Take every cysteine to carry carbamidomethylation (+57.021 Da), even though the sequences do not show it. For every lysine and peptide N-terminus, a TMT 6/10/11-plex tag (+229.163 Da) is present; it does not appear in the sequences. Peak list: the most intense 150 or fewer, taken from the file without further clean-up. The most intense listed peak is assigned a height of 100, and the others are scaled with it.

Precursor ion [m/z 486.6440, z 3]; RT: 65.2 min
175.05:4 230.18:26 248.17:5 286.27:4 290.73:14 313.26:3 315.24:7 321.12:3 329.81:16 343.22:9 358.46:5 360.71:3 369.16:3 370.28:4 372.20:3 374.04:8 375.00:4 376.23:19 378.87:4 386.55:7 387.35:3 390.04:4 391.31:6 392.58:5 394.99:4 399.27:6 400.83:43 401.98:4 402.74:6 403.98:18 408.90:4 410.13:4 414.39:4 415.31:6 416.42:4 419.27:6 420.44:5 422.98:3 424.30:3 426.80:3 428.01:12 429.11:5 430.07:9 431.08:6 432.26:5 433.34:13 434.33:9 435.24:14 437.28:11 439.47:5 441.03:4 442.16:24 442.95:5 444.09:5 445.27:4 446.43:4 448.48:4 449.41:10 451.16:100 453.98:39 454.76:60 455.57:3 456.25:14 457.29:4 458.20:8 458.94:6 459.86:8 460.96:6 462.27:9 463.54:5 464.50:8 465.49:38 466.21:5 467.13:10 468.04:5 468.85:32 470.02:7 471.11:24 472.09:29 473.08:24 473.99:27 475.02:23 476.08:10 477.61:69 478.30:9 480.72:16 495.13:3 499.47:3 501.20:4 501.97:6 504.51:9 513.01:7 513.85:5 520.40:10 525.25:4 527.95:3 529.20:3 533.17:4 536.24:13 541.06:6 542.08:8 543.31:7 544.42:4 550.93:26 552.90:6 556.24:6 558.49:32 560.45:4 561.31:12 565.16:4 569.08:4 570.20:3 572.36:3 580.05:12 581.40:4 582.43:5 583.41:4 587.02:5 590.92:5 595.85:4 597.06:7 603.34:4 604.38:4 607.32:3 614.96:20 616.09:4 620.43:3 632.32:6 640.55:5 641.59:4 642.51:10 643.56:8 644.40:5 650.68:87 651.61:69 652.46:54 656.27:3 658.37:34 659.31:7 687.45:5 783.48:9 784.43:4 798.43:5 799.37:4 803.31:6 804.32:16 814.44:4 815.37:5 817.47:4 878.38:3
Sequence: ILSTRPGQK (99%)
Elemental formula: C59[13C]8H118N16[15N]2O17
Calculated monoisotopic mass: 1456.9131 Da
Matched intensity: 20%
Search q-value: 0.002
Protein: Bridge-like lipid transfer protein family member 1 (Bltp1, A2AAE1)
Measured neutral mass: 1456.910 Da
Fragment assignments:
mz,ion
477.61,b7++
400.83,b5++
658.37,y4
468.85,b7-H2O++
558.49,y8++
376.23,y1
329.81,y4++
480.72,prec-H2O+++
456.25,b2
561.31,y3
449.41,b6++ or y6-H2O++
504.51,y2
343.22,b1
458.20,y6++
542.08,b8++
659.31,y4 M+1
457.29,b2 M+1

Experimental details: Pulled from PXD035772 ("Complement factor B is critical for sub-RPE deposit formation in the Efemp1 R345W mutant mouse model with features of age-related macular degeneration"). The material is from Mus musculus. The study tests whether alternative complement pathway factor B (Cfb) is needed for sub-RPE deposit formation in Efemp1 R345W knock-in mice, a model with features of age-related macular degeneration. Eye proteomes from aged mice of different genotypes were compared by TMT11 multiplexed quantitative proteomics. All runs are fractions of one pooled labelled sample. The enzyme used for digestion was trypsin. The spectra come from Orbitrap Fusion Lumos, and fragmentation was by CID. Fragment masses are of low resolution, good to about 0.5 m/z.